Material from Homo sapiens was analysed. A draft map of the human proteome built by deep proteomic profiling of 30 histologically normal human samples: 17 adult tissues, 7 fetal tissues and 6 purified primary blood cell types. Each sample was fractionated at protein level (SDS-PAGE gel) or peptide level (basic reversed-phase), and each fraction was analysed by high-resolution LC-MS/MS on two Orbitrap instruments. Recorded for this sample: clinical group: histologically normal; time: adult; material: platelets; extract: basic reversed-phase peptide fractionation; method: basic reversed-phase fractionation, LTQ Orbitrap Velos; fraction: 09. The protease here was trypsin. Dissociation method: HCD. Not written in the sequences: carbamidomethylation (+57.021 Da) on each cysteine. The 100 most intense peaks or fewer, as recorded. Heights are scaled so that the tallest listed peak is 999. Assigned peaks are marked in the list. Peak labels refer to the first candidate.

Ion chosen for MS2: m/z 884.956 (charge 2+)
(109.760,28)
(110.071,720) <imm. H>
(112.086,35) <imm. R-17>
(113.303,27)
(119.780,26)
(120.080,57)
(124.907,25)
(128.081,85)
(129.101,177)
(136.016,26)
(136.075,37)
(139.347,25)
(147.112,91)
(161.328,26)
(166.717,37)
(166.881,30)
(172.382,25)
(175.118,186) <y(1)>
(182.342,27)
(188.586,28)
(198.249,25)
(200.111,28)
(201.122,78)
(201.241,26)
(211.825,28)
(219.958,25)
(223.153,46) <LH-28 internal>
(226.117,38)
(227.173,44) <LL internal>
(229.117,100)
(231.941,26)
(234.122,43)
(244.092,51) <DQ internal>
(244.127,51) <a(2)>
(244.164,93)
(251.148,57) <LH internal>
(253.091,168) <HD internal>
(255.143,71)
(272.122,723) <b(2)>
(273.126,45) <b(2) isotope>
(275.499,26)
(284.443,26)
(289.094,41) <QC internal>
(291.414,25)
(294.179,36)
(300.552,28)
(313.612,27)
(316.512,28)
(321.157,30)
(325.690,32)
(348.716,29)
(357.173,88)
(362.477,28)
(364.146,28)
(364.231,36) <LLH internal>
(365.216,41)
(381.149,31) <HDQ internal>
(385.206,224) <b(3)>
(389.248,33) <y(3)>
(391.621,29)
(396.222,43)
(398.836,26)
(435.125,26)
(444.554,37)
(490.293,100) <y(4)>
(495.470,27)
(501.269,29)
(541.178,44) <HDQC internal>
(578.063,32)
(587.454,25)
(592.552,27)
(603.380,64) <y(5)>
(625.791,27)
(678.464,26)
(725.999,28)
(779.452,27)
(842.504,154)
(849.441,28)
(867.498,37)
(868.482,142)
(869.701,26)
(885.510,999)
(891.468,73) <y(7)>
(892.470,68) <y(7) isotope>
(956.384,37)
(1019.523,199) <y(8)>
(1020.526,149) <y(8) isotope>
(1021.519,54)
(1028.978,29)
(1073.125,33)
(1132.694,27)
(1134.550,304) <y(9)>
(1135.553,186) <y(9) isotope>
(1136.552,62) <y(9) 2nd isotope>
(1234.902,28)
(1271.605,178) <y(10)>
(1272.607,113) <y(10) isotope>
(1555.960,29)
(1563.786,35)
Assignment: [+43.0058]-DLLLHDQCQITTLR (0.99)
Elemental formula: C74H125N23O25S
Protein match: NLR family member X1 (NLRX1, Q86UT6)
Organism: Homo sapiens
Order not fixed by the main ion series: D1-L2, C8-Q9, T12-L13